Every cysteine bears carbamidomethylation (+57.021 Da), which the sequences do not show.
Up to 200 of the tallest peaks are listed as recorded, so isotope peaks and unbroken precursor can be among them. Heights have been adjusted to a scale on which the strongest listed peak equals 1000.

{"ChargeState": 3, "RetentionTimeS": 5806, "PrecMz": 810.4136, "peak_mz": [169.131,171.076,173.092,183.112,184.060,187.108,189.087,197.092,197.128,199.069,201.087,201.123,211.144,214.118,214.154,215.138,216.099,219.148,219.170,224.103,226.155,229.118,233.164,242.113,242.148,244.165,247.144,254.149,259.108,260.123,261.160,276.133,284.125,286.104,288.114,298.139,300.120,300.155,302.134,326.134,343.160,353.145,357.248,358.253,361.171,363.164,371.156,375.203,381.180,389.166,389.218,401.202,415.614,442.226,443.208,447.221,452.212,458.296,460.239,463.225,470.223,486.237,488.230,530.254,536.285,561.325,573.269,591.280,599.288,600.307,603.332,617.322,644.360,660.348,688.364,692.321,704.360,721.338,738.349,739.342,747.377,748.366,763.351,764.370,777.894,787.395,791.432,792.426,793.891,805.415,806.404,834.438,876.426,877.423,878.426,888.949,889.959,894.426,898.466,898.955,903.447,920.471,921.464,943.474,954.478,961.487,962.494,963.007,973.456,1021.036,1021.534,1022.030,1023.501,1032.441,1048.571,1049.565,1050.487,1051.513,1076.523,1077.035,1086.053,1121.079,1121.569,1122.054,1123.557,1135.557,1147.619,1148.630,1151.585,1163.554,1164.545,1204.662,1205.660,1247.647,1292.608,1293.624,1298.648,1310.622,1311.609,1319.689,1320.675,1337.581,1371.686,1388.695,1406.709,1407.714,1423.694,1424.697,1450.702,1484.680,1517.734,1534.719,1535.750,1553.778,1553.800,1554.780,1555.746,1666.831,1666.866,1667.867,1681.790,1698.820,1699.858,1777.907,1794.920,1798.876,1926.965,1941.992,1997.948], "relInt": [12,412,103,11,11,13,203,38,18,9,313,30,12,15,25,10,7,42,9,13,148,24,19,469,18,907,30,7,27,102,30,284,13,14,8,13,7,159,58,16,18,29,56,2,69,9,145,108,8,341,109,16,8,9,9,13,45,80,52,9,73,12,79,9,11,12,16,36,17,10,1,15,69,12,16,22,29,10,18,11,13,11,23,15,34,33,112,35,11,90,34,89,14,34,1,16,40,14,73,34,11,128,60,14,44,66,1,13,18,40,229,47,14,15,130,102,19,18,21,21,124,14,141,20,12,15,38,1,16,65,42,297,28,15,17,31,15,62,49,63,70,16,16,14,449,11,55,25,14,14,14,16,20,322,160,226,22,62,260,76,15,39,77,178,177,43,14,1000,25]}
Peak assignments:
244.165  y2
357.248  y3
458.296  y4
644.360  y6
791.432  y7
920.471  y8
1048.571  y9
1147.619  y10
1204.662  y11
1319.689  y12
660.348  y12++
1406.709  y13
1553.778  y14
1666.866  y15
1794.920  y16
1941.992  y17
1021.036  y18++
1121.079  y20++
189.087  b2
260.123  b3
389.166  b4
488.230  b5
763.351  b7
1023.501  b9
226.155  y2-H2O
903.447  y8-NH3
1388.695  y13-H2O
1535.750  y14-H2O
1777.907  y16-NH3
888.949  y16-H2O++
171.076  b2-H2O
242.113  b3-H2O
371.156  b4-H2O
470.223  b5-H2O
361.171  a4
460.239  a5
173.092  TA internal
197.128  TL-H2O internal
201.087  AE internal
201.123  EV-CO internal
211.144  LP internal
214.154  QL-CO internal
215.138  TL internal
219.148  VF-CO internal
229.118  EV internal
233.164  LF-CO internal
242.148  QL internal
247.144  VF internal
261.160  LF internal
276.133  FQ internal
284.125  TAE-H2O internal
300.155  AEV internal
302.134  TAE internal
375.203  VFQ internal
389.218  FQL internal
401.202  TAEV internal
447.221  AEVF internal
536.285  FQLF internal
358.253  y3 isotope
1148.630  y10 isotope
1205.660  y11 isotope
1407.714  y13 isotope
1554.780  y14 isotope
1667.867  y15 isotope
Likeliest peptide: STAEVFQLFSDGVKEFGETLPK, near certain, 99%
Mass error: +1.1 ppm; Explained intensity: 72%; Bonds covered: 18 of 21; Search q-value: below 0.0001; Protein match: FAD dependent oxidoreductase domain-containing protein (SMACR_02862, A0A8S8ZS38); Organism: Sordaria macrospora; Order not fixed by the main ion series: S1-T2, G17-E18, P21-K22

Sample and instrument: In terms of species, the sample is from Sordaria macrospora. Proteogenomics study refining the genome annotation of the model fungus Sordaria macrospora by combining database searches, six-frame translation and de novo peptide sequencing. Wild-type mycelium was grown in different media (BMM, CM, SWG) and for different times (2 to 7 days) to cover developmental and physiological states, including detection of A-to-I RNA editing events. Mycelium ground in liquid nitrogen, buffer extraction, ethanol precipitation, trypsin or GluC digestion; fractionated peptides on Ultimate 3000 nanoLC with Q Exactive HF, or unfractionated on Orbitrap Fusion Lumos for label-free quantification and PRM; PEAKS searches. The sample: strain: R19027 (wild type); genotype: wild type; genome: PRJNA391581; material: mycelium; time: 7 days; medium: BMM liquid medium; method: trypsin digestion, pH 8. Digestion: trypsin.